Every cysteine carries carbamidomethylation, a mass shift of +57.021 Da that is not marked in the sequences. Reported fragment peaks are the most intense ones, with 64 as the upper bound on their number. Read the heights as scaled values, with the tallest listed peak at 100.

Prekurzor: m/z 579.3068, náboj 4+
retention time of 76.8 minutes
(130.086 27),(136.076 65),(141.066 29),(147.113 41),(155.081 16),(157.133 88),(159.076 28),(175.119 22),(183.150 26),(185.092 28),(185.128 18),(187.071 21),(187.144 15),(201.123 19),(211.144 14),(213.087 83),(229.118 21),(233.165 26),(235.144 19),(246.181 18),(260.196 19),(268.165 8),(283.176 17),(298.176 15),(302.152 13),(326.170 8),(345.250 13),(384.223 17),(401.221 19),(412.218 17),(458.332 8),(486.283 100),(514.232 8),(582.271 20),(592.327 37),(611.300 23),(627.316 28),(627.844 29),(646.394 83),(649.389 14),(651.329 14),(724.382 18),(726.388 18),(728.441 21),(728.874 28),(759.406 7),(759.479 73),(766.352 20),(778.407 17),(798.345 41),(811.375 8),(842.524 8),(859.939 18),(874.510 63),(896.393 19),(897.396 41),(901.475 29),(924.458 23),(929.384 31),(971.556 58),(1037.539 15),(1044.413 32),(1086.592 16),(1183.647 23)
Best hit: AISGGPLYVSDAPGKHDFE[+14.0157]VLK (prob. 0.75); or AISGGPLYVSDAPGKHD[+14.0157]FEVLK (prob. 0.10); or none of these (prob. 0.15)
From protein: galactinol--sucrose galactosyltransferase (KK1_033506, A0A151RR02); Observed mass: 2313.198 Da
Explained peaks (first sequence):
147.11,y1
260.20,y2
649.39,y5
901.48,y7
1086.59,y9
1183.65,y10
592.33,y10^2
627.84,y11^2
728.87,y13^2
778.41,y14^2
859.94,y15^2
185.13,b2
759.41,b8
130.09,y1-17
157.13,a2
268.17,int(GPL)
283.18,int(PGK)
136.08,imm(Y)

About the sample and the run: Sample origin: Cajanus cajan. Experimental condition: material: leaf. Peptides were produced with trypsin as the protease. The instrument in this experiment was Q Exactive HF.